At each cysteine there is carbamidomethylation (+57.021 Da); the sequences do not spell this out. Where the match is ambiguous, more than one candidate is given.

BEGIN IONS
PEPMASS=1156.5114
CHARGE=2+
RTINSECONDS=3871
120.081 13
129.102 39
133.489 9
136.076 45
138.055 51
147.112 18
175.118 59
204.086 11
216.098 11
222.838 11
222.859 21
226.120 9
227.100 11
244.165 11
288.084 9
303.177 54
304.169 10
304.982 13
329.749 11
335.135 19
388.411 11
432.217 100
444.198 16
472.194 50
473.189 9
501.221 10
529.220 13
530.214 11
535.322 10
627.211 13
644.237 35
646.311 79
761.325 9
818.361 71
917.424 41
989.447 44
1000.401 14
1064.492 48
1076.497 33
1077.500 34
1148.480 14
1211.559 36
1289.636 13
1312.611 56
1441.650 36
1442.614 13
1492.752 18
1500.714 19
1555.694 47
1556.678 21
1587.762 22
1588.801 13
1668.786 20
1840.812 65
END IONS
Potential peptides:
* NGYHGDLNETFFVGDVDEGAR	0.99
Modifications: none
Theoretical neutral mass: 2311.0142 Da
Backbone bonds with an ion: 16 of 20
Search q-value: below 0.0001
Residues the ladder does not order: N1-Y3, V16-D17, G19-A20
Assignments:
120.081 F immonium
136.076 Y immonium
175.118 y1
303.177 y3
335.135 b3
432.217 y4
444.198 a4
472.194 b4
501.221 a5
529.220 b5
530.214 y5-NH3
627.211 b6-NH3
644.237 b6
646.311 y6
761.325 y7
818.361 y8
917.424 y9
989.447 y18²⁺
1000.401 b9
1064.492 y10
1211.559 y11
1312.611 y12
1441.650 y13
1555.694 y14
1668.786 y15
1840.812 y17

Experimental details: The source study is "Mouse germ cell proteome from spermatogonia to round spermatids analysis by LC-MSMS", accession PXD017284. Sample organism: Mus musculus. Sample conditions: material: male germ cells; fraction: fraction 1. Peptides were generated by digestion with trypsin. Fragmentation by HCD; spectra measured on Q Exactive HF.